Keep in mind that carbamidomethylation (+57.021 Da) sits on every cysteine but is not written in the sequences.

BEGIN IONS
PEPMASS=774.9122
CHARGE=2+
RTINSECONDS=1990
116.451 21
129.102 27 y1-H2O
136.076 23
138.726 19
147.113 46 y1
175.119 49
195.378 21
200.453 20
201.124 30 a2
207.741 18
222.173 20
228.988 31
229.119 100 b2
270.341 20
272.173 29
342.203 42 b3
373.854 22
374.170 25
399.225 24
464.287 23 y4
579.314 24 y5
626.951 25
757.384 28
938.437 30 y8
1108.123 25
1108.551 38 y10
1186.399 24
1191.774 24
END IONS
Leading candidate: VEIVAVTEEN[Deamidated]AFVK (confident)
Chemical formula: C70H113N15O24
Calculated monoisotopic mass: 1547.8083 Da
Share of listed intensity explained: 43%
Stretches of unproven order: V1-E2, A5-V6, T7-E9, A11-V13

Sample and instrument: The proteins underwent trypsin digestion. The experiment used Q Exactive as its mass spectrometer.